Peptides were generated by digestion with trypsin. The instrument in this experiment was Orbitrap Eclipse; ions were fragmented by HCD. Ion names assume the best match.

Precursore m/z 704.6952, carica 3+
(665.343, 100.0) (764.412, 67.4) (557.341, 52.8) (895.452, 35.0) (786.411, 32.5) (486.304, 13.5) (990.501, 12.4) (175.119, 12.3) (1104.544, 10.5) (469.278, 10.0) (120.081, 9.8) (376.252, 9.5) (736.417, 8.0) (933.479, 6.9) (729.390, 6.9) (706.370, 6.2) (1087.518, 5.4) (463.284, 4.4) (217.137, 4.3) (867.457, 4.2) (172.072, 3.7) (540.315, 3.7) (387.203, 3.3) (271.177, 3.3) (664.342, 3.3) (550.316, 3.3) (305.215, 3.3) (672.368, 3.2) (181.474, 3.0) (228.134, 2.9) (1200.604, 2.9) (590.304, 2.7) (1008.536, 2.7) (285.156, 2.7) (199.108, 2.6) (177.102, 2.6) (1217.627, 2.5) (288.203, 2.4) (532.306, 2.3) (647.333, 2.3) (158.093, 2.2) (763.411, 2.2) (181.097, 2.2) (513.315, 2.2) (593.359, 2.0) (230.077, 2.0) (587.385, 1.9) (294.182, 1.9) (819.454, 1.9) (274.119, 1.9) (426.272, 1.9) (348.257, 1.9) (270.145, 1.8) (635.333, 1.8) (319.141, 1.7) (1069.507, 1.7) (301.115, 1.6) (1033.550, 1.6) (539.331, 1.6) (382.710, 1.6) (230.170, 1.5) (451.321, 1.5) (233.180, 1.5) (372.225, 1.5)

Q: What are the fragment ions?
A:
- 175.119: y1
- 288.203: y2
- 486.304: y4
- 557.341: y5
- 672.368: y6
- 729.390: y7
- 786.411: y8
- 933.479: y9
- 990.501: y10
- 1104.544: y11
- 1217.627: y12
- 376.252: b1
- 463.284: b2
- 550.316: b3
- 665.343: b4
- 764.412: b5
- 895.452: b6
- 1008.536: b7
- 158.093: y1-NH3
- 271.177: y2-NH3
- 372.225: y3-NH3
- 469.278: y4-NH3
- 539.331: y5-H2O
- 540.315: y5-NH3
- 1087.518: y11-NH3
- 1200.604: y12-NH3
- 532.306: b3-H2O
- 647.333: b4-H2O
- 348.257: a1
- 736.417: a5
- 867.457: a6
- 172.072: internal-NG
- 181.097: internal-PT-H2O
- 199.108: internal-PT
- 228.134: internal-LN
- 230.077: internal-GGD
- 270.145: internal-APT
- 285.156: internal-LNG
- 301.115: internal-GGDA
- 319.141: internal-NGF
- 120.081: Imm-F
- 305.215: cleaved tag

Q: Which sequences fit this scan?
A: (tmtpro)-ASSDVMLNGFGGDAPTLR
Chance of being right: 99%